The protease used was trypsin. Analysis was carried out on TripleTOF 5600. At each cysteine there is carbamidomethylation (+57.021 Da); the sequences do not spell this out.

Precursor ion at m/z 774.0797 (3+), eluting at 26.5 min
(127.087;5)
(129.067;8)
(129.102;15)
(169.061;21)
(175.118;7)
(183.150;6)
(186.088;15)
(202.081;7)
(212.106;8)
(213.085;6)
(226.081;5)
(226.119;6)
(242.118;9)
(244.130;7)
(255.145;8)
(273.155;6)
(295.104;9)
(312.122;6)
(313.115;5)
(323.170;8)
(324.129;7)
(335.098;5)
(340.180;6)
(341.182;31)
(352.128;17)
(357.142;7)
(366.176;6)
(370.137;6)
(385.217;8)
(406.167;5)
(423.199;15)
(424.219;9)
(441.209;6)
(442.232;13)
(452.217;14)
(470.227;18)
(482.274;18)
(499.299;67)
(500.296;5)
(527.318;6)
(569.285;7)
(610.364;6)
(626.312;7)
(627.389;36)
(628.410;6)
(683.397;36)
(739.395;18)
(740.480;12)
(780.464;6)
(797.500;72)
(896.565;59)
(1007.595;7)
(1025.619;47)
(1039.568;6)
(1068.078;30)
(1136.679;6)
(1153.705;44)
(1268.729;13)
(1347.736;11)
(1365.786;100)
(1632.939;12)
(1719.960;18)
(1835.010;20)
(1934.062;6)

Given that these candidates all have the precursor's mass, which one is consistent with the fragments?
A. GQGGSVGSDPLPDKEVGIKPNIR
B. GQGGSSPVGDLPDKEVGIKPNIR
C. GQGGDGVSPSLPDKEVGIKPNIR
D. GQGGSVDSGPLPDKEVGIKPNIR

D

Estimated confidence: 99%
Peak labels:
1365.786  y12
797.500  y7
499.299  y4
896.565  y8
1025.619  y9
1153.705  y10
627.389  y5
683.397  y12(2+)
341.182  internal PDK
1068.078  y21(2+)
169.061  b2-17
1835.010  y17
470.227  internal PDKE
482.274  y4-17
1719.960  y16
186.088  b2
1268.729  y11
1632.939  y15
740.480  y6
385.217  y3-17
357.142  internal DSGP
1007.595  y9-18
244.130  internal DK
626.312  internal PDKEVG
202.081  internal GGS
175.118  y1
780.464  y7-17
610.364  y5-17
1934.062  y18
213.085  internal PD
1039.568  y20(2+)
1136.679  y10-17
370.137  b5-17
226.081  b3-17